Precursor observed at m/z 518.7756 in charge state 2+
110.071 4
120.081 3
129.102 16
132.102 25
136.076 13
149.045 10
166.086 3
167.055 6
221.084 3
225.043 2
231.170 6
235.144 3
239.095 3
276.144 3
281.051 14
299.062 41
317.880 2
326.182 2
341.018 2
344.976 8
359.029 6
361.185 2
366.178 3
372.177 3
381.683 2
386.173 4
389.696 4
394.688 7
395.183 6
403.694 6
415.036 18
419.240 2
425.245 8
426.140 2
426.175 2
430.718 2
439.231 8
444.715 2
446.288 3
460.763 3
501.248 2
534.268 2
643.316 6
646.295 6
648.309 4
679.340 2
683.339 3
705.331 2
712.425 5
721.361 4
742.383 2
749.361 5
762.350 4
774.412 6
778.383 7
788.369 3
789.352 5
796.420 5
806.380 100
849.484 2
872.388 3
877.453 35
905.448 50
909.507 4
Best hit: YVRDNTGVL (secure)
Modifications: none | Formula: C45H73N13O15 | Theoretical neutral mass: 1035.5349 Da | Mass error: +1.7 ppm | Cleavages seen: 7 of 8 | Organism: Homo sapiens | Measured neutral mass: 1035.537 Da | Residues the ladder does not order: Y1-V2
Peak annotations:
110.071 4 ?
120.081 3 ?
129.102 16 ?
132.102 25 y1
136.076 13 immonium Y
149.045 10 ?
166.086 3 ?
167.055 6 ?
221.084 3 ?
225.043 2 ?
231.170 6 y2
235.144 3 a2
239.095 3 ?
276.144 3 ?
281.051 14 ?
299.062 41 ?
317.880 2 ?
326.182 2 ?
341.018 2 ?
344.976 8 ?
359.029 6 ?
361.185 2 ?
366.178 3 b6-H2O(2+)
372.177 3 ?
381.683 2 ?
386.173 4 ?
389.696 4 ?
394.688 7 b7-H2O(2+)
395.183 6 b7-NH3(2+)
403.694 6 b7(2+)
415.036 18 ?
419.240 2 b3
425.245 8 ?
426.140 2 ?
426.175 2 ?
430.718 2 ?
439.231 8 ?
444.715 2 b8-NH3(2+)
446.288 3 ?
460.763 3 ?
501.248 2 ?
534.268 2 b4
643.316 6 ?
646.295 6 ?
648.309 4 b5
679.340 2 ?
683.339 3 ?
705.331 2 ?
712.425 5 ?
721.361 4 a6
742.383 2 ?
749.361 5 b6
762.350 4 ?
774.412 6 y7
778.383 7 a7
788.369 3 b7-H2O
789.352 5 b7-NH3
796.420 5 ?
806.380 100 b7
849.484 2 ?
872.388 3 ?
877.453 35 a8
905.448 50 b8
909.507 4 ?
Probable second peptide in the scan: KLIEEVHAV (2+), giving 326.182: y3, 683.339: y6, 712.425: b6, 796.420: y7, 849.484: b7, 909.507: y8

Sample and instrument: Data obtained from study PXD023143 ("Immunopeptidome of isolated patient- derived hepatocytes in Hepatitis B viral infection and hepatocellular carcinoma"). Taxon: Homo sapiens. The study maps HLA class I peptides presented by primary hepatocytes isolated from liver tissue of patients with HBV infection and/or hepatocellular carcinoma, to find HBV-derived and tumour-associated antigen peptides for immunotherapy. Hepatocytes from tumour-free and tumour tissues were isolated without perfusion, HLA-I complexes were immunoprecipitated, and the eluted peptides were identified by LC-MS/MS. Recorded for this sample: extract: HLA-I bound peptides (immunoprecipitation). Prep note: protease digestion skipped. MS instrument: Orbitrap Fusion Lumos | fragmentation: HCD.